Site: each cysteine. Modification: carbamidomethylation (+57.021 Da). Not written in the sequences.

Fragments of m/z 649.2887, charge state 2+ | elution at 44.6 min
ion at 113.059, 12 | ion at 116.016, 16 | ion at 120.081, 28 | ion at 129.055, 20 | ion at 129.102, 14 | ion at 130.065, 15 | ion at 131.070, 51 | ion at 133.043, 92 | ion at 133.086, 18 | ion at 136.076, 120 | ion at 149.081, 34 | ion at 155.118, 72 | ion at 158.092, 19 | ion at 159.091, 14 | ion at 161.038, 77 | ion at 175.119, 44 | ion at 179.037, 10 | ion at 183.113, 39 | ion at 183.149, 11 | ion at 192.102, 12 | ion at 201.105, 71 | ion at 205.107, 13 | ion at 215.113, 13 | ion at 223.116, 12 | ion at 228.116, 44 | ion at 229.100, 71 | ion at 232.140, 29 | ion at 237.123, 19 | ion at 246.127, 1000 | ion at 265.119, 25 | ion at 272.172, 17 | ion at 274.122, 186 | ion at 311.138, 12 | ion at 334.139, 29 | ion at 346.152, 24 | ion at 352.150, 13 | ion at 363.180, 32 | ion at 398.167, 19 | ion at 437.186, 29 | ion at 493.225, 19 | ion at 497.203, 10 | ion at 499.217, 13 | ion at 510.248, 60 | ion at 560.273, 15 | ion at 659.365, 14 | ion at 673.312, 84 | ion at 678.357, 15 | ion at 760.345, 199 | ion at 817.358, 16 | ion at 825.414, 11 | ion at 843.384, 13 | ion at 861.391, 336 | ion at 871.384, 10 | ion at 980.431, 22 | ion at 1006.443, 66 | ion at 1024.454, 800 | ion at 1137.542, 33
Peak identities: immonium F 120.081, a1+ 133.043, immonium Y 136.076, y1-NH3+ 158.092, y1+ 175.119, y2-NH3+ 215.113, y2+ 232.140, int. YT-CO 237.123, a2+ 246.127, int. YT 265.119, b2+ 274.122, int. YF 311.138, int. YTS-H2O 334.139, y3-NH3+ 346.152, int. YTS 352.150, y3+ 363.180, int. SYF 398.167, b3+ 437.186, y4-NH3+ 493.225, int. TSYF 499.217, y4+ 510.248, y9-H2O++ 560.273, y5+ 673.312, y6+ 760.345, y7-H2O+ 843.384, y7+ 861.391, y8-H2O+ 1006.443, y8+ 1024.454, y9+ 1137.542
Ranking:
- CIYTSYFMGR | 99%
Modified residues: only the fixed ones | Monoisotopic mass: 1296.5631 Da | Precursor mass error: -0.2 ppm | Bonds covered: 9 of 9 | Protein: Stabilin-2 (STAB2, Q8WWQ8) | Protein positions: 1307-1316 | Taxon: Homo sapiens

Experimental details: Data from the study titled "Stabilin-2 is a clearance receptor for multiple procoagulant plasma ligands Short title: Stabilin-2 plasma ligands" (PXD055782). The sample is from Homo sapiens. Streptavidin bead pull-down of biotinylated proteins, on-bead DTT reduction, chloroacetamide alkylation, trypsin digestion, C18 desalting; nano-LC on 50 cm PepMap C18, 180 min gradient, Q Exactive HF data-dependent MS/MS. The sample: material: cultured cells incubated with human plasma; treatment: human plasma and biotin (TurboID proximity labeling); extract: streptavidin pull-down of biotinylated proteins. The proteins underwent trypsin digestion. Fragmentation was done with HCD.